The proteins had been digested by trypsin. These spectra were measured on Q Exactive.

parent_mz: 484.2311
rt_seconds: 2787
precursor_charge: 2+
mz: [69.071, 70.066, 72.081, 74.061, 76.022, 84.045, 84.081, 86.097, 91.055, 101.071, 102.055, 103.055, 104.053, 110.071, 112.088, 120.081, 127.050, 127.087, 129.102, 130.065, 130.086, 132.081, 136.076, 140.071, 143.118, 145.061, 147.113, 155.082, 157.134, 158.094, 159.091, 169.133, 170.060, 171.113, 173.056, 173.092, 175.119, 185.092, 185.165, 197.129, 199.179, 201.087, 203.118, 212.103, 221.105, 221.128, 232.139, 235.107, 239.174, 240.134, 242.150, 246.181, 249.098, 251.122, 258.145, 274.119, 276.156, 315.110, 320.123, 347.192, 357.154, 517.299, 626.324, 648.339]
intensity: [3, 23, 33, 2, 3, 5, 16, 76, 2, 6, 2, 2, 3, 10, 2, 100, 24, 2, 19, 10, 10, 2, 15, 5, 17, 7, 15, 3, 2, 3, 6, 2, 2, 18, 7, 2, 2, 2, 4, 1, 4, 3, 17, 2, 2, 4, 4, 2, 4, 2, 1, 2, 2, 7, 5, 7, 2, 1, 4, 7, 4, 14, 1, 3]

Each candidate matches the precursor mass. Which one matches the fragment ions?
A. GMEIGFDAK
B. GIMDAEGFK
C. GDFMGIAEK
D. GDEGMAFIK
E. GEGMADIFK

The answer is C. Matches among the b and y ions: 1 for A, 2 for B, 7 for C, 2 for D and 1 for E.

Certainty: firm, 99%
Interpreted peaks:
- imm E-H2O, 84.045
- imm K-NH3, 84.081
- imm L/I, 86.097
- imm E, 102.055
- imm M, 104.053
- imm F, 120.081
- y1-H2O, 129.102
- y1-NH3, 130.086
- GI-CO internal, 143.118
- a2, 145.061
- y1, 147.113
- GI internal, 171.113
- b2, 173.056
- AE-CO internal, 173.092
- AE internal, 201.087
- GIA internal, 242.150
- y2-H2O, 258.145
- y2, 276.156
- b3, 320.123
- y3, 347.192
- y5, 517.299
- y6, 648.339